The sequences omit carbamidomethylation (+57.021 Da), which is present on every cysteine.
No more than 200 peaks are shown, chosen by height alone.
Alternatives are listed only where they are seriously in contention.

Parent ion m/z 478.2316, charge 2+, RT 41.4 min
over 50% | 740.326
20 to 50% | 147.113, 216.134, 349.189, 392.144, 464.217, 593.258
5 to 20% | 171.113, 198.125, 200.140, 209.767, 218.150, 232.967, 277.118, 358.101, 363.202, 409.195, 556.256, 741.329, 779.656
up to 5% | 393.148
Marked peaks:
147.113: y1+
218.150: y2+
349.189: y3+
464.217: y4+
593.258: y5+
740.326: y6+
216.134: b2+
363.202: b3+
200.140: y2-H2O+
198.125: b2-H2O+
277.118: int. FE
392.144: int. FED
393.148: int. FED M+1
741.329: y6+ M+1
Match: SKFEDMAK
Certainty: 0.95
Calculated monoisotopic mass: 954.4481 Da; Explained intensity: 89%; Protein match: High mobility group protein B2 (HMGB2, P26583); Protein positions: 58-65; Organism: Homo sapiens; Order not shown by the fragments: S1-K2

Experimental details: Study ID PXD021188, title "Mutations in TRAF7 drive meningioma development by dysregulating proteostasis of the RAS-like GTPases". Organism: Homo sapiens. Experimental condition: material: primary meningeal cells; extract: tryptic digest, total proteome. For digestion, trypsin was used. The instrument in this experiment was Q Exactive HF.